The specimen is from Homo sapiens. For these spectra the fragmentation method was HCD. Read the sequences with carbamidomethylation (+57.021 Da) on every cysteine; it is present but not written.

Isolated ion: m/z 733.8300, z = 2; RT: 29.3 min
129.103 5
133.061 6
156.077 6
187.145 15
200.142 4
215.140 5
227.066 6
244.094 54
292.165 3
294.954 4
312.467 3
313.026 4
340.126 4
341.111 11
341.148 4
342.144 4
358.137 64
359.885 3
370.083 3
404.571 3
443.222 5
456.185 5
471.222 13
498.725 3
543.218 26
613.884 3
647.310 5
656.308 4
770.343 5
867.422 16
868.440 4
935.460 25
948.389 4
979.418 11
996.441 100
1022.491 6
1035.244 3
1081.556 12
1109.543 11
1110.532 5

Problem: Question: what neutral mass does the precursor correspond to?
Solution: In daltons, 1465.645, from (m/z − 1.00728) × 2.

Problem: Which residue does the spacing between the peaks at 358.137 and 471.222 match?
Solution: The two peaks differ by 113.085; this matches leucine or isoleucine (L/I), residue mass 113.084.

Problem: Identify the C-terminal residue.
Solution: Histidine (H)

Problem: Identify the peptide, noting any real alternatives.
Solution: DQNLPENISNGEH (firm)

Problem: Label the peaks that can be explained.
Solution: 996.441 [y9], 358.137 [b3], 244.094 [b2], 543.218 [y5], 471.222 [b4], 979.418 [y9-NH3], 341.111 [b3-NH3], 156.077 [y1], 227.066 [b2-NH3], 456.185 [y4], 770.343 [y7], 341.148 [internal PEN], 656.308 [y6], 340.126 [b3-H2O], 342.144 [y3], 498.725 [y9 2+]

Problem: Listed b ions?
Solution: b2, b3 and b4.

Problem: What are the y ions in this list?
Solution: y1, y3, y4, y5, y6, y7 and y9.

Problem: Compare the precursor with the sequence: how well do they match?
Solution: By calculation the m/z is 733.8290, which means an error of +1.4 ppm.